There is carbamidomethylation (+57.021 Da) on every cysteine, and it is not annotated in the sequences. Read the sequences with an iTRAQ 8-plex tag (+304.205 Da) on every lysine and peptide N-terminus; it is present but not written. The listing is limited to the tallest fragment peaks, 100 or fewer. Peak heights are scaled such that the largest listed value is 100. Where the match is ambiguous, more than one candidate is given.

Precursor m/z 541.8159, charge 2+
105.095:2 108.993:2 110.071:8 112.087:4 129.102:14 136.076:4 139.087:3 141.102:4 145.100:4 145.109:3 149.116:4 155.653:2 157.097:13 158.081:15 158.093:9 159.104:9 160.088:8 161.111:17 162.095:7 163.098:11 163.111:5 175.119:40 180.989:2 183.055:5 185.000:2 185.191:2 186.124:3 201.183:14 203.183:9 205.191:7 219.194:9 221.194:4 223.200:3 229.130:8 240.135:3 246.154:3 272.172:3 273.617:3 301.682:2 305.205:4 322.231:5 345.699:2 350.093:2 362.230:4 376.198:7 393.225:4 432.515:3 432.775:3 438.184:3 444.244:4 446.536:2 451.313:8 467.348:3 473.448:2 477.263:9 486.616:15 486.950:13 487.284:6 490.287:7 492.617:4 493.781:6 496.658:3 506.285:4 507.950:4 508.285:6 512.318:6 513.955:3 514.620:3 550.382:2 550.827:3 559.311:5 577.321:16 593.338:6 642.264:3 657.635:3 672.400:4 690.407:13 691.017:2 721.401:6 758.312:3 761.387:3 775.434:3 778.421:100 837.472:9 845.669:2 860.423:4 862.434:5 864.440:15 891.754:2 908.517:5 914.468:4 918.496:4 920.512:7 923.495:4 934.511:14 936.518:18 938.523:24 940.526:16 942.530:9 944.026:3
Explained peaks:
imm. R-NH3	112.087
y1-NH3	158.093
y1	175.119
y2-NH3	229.130
y2	246.154
b1	362.230
y3-NH3	376.198
y3	393.225
b2	490.287
b3-H2O	559.311
b3	577.321
y5	593.338
b4-H2O	672.400
b4	690.407
y6	721.401
b5	837.472
b6	908.517
Plausible peptides:
1. GQSIFAR (confident, 99%)
Mods: only the fixed ones; Molecular formula: C41[13C]7H79N14[15N]O13; Calculated mass: 1081.6187 Da; Precursor error: -1.3 ppm; Explained intensity: 20%; Cleavages seen: 6 of 6; Residues whose order the peaks leave open: none

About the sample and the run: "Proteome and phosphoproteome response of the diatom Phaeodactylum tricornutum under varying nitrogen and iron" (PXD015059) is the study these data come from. The biological source of the sample is Phaeodactylum tricornutum. The diatom Phaeodactylum tricornutum was grown under varying iron levels over a diel cycle, or under short-term nitrogen changes with different nitrogen sources. The proteome and phosphoproteome were profiled with iTRAQ labelling to find phosphorylation changes tied to nutrient status. Experimental condition: material: cells; fraction: fraction 4. The peptides were measured on LTQ Orbitrap Velos.